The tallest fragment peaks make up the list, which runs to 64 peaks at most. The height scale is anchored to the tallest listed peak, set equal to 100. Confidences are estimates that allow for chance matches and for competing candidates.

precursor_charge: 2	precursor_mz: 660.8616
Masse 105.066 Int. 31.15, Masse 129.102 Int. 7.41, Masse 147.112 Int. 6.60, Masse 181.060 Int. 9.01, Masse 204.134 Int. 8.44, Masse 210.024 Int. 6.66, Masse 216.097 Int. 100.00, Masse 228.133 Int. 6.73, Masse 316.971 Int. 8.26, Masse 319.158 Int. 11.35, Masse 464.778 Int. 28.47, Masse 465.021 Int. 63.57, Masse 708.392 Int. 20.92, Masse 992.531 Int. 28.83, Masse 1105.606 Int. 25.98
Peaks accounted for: y1-H2O at 129.102; y1 at 147.112; y2 at 204.134; b2 at 216.097; internal-NI at 228.133; y3 at 319.158; y6 at 708.392; y9 at 992.531; y10 at 1105.606
What it could be:
* SQIGNIYLLN[Deamidated]GK (very strong, 98%)
PTMs: deamidation on N10 | Molecular formula: C59H97N15O19 | Monoisotopic mass: 1319.7085 Da | Explained intensity: 60% | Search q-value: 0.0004 | Precursor neutral mass: 1319.709 Da

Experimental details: The specimen is from Saccharomyces cerevisiae. Experimental condition: strain: BY4741; material: cells; genotype: MAK3-protein A tagged; treatment: bait Mak3p (NatC); extract: IgG affinity purification of translating ribosomes (sel-TRAP). Peptides were generated by digestion with trypsin. For these measurements the instrument was Q Exactive and fragmentation was done by HCD.